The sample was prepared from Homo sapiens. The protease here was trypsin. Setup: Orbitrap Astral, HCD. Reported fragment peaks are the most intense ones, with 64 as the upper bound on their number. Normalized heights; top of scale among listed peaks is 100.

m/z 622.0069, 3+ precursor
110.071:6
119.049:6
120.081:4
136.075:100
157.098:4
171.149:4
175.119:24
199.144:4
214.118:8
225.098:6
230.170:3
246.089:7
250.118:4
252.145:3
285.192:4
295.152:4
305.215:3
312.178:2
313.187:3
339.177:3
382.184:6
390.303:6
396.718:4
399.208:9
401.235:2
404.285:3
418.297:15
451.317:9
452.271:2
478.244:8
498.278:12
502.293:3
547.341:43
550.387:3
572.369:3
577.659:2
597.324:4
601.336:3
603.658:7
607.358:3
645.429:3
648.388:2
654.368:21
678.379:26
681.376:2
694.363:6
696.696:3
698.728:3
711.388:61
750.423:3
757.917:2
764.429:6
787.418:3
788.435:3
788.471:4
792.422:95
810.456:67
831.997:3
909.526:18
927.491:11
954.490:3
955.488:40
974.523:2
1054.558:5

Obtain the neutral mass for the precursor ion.
Evaluating 3 × (m/z − 1.00728) gives 1862.999 Da.

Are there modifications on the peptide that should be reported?
Yes, it bears a TMTpro tag on the N-terminus.

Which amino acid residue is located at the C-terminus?
It is arginine (R).

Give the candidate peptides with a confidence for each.
(tmtpro)-LEMNYVVGGVVSHR - 99%

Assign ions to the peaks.
y1 175.119
y2 312.178
y3 399.208
y4 498.278
y6 654.368
y7 711.388
y8 810.456
y9 909.526
b1 418.297
b2 547.341
b3 678.379
b4 792.422
b5 955.488
b6 1054.558
y2-17 295.152
y3-17 382.184
y7-17 694.363
a1 390.303
a4 764.429
a5 927.491
int VG 157.098
int VV-28 171.149
int VV 199.144
int VGG 214.118
int SH 225.098
int MN 246.089
int VVGG 313.187
H immonium 110.071
Y immonium 136.075
tag ion 305.215